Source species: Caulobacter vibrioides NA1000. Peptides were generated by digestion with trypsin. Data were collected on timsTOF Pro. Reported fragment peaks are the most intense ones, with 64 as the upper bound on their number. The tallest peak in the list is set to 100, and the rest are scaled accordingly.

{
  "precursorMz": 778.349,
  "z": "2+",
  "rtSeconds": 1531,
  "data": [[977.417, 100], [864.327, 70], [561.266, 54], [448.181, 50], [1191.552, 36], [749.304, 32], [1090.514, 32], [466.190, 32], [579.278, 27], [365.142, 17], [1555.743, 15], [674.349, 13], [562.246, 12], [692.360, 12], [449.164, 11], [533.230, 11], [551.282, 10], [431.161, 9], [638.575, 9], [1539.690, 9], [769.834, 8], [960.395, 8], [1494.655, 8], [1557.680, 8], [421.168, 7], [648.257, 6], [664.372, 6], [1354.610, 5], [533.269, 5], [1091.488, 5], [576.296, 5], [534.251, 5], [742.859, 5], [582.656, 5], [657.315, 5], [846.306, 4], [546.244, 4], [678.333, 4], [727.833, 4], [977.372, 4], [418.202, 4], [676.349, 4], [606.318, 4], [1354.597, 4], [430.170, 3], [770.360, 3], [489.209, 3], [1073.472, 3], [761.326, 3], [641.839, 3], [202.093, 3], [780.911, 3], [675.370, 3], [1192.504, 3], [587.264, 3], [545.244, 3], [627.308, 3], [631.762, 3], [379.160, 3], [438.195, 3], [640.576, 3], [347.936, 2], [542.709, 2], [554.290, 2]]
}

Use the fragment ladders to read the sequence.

The precursor's neutral mass is 1554.683 Da, given m/z 778.349 and charge 2+.

The y series is read from the C-terminus and starts from water plus a proton (19.018):
y? 418.202: +399.184 = a stretch that the mass alone does not identify
y? 533.230: +115.028 = D
y? 648.257: +115.027 = D
y? 749.304: +101.047 = T
y? 864.327: +115.023 = D
y? 977.417: +113.090 = L/I
y? 1090.514: +113.097 = L/I
y? 1191.552: +101.038 = T
y? 1354.610: +163.058 = Y
From the final y ion to the full peptide (MH+): 201.08 = tentatively N + S, order unknown

b ladder, read from the N-terminal end, beginning with a proton (1.007):
b? 365.142: +364.135 = a stretch that the mass alone does not identify
b? 466.190: +101.048 = T
b? 579.278: +113.088 = L/I
b? 692.360: +113.082 = L/I

Putting the steps together: [201.08]YTLLDTDD[399.184]. This is not a full sequence. L = Leu or Ile.

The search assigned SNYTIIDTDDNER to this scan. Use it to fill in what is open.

SN accounts for the 201.08 gap (calc. 201.075).
NER accounts for the 399.184 gap (calc. 399.187).
Whole peptide: calculated 1554.680 Da, measured 1554.683.

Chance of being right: 0.99
Annotation: b3 = 365.142 | internal NYT = 379.160 | y3 = 418.202 | a4 = 438.195 | b4-H2O = 448.181 | b4-NH3 = 449.164 | b4 = 466.190 | y8²⁺ = 489.209 | y4 = 533.230 | a5 = 551.282 | b5-H2O = 561.266 | b5-NH3 = 562.246 | b5 = 579.278 | y10-H2O²⁺ = 587.264 | y5 = 648.257 | b6-H2O = 674.349 | b6 = 692.360 | y6 = 749.304 | precursor-NH3²⁺ = 769.834 | y7-H2O = 846.306 | y7 = 864.327 | y8-NH3 = 960.395 | y8 = 977.417 | y9-NH3 = 1073.472 | y9 = 1090.514 | y10 = 1191.552 | y11 = 1354.610